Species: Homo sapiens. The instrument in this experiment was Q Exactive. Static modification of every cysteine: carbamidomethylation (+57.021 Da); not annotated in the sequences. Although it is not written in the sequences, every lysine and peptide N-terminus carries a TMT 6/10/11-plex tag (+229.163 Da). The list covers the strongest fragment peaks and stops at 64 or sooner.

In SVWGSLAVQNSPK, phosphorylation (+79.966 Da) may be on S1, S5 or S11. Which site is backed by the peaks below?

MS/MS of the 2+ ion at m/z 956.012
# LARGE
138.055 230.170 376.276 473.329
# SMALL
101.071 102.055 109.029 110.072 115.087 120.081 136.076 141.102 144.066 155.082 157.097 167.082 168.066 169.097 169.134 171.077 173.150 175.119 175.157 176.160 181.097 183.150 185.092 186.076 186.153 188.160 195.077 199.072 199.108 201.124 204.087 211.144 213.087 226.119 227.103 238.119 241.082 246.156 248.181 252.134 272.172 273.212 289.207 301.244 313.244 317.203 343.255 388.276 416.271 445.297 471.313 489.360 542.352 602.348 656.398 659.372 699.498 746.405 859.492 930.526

Judged by b5 at 746.405, b6 at 859.492 and b7 at 930.526, the fit is to S11 and not to S5. Placement on S11 fits b1 at 317.203, b2 at 416.271 and b7 at 930.526; placement on S1 does not. It is on S11, making the peptide SVWGSLAVQNS(ph)PK.

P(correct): 99%
Peak annotations:
y1: 376.276
y2: 473.329
b1: 317.203
b2: 416.271
b3: 602.348
b4: 659.372
b5: 746.405
b6: 859.492
b7: 930.526
y3-H3PO4: 542.352
y4-H3PO4: 656.398
a1: 289.207
a2: 388.276
imm(Q): 101.071
cleaved tag: 230.170